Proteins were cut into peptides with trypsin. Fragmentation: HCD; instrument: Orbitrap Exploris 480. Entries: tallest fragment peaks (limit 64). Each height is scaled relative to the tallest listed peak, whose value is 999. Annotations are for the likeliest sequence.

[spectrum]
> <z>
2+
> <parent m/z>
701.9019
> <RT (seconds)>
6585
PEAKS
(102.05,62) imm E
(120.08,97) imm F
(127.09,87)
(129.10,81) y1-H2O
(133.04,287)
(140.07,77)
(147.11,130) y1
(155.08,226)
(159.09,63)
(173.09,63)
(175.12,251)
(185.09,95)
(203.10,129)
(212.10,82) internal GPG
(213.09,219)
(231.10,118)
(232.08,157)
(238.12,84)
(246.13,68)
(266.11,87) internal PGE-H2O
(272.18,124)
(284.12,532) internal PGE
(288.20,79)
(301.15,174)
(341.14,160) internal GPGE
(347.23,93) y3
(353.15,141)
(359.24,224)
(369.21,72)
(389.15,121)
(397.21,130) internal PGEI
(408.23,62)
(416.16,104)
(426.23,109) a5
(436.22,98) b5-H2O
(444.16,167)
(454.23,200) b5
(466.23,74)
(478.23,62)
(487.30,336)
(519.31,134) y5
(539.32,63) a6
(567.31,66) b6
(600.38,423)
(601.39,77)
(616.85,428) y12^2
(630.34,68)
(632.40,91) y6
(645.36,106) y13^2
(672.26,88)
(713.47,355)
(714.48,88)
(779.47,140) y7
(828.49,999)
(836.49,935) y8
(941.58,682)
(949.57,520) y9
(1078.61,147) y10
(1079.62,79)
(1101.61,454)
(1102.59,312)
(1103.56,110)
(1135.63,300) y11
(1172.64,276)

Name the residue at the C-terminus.
Lysine, written K.

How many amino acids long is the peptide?
Residues: 14.

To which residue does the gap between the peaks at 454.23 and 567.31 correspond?
The step is 113.08; leucine or isoleucine (L/I) has residue mass 113.08 and matches it.

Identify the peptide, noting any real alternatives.
LGPGEIGFITASIK [99%]
Probable second peptide in the scan: ETAC(cam)LDLLQAIR, 2+, precursor 701.87. Ions: y1 175.12, b2 231.10, y2 288.20, y3 359.24, y4 487.30, y5 600.38, y6 713.47, y7 828.49, y8 941.58, y9 1101.61, y10 1172.64